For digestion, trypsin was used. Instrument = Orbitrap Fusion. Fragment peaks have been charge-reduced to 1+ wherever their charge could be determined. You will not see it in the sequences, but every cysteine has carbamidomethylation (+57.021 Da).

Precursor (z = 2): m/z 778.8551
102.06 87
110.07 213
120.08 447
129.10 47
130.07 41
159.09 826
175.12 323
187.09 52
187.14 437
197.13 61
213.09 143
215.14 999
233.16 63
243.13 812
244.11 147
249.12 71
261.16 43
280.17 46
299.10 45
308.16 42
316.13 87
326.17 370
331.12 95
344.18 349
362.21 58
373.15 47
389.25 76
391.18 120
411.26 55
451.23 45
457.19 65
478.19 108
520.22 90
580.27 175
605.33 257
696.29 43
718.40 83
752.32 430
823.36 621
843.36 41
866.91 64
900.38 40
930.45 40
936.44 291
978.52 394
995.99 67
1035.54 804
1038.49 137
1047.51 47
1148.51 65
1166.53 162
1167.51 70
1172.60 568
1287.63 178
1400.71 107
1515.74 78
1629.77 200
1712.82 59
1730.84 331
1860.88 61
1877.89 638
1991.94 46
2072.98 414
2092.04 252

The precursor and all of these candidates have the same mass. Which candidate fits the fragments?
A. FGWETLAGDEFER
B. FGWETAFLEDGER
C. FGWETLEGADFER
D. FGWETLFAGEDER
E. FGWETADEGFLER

A; FGWETLAGDEFER.

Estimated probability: 99%
Assignments: immonium E at 102.06, immonium F at 120.08, immonium W at 159.09, y1 at 175.12, b2-H2O at 187.09, internal ETL-H2O at 326.17, internal ETL at 344.18, internal GWE at 373.15, b3 at 391.18, y3 at 451.23, b4 at 520.22, y4 at 580.27, y6 at 752.32, y7 at 823.36, y8 at 936.44, y10 at 1166.53